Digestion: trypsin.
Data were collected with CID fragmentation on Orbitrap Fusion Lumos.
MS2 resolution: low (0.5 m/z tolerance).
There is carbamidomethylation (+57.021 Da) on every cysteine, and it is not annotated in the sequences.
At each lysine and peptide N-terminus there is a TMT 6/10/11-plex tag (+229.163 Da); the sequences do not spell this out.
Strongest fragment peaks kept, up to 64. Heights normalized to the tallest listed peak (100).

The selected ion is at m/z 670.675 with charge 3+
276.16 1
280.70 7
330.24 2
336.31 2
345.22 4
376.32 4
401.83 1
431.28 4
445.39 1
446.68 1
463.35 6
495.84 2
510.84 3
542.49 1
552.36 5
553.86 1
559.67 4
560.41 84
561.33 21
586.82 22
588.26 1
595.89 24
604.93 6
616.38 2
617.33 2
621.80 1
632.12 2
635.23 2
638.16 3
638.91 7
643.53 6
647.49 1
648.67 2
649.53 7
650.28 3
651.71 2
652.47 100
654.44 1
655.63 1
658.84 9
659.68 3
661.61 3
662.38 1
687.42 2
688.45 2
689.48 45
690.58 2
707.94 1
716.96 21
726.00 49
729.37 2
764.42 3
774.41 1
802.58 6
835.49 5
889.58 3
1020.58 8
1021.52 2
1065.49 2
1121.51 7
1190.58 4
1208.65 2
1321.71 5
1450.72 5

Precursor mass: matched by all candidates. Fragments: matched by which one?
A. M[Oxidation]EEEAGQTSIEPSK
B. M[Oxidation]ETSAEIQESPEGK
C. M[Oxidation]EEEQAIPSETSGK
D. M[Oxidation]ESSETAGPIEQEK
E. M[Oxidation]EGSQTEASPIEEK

A, namely M[Oxidation]EEEAGQTSIEPSK. The b and y ions that match come to 22 for A, 4 for B, 6 for C, 1 for D and 3 for E.

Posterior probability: 99%
Marked peaks: 280.70 y3 2+, 345.22 y4 2+, 376.32 y1, 463.35 y2, 510.84 b7 2+, 552.36 b8-H2O 2+, 560.41 y3, 595.89 b9-H2O 2+, 604.93 b9 2+, 635.23 b3, 652.47 b10-H2O 2+, 661.61 b10 2+, 689.48 y4, 690.58 y4 iso1, 716.96 b11-H2O 2+, 726.00 b11 2+, 764.42 b4, 802.58 y5, 835.49 b5, 889.58 y6, 1020.58 b7, 1021.52 b7 iso1, 1121.51 b8, 1190.58 b9-H2O, 1208.65 b9, 1321.71 b10, 1450.72 b11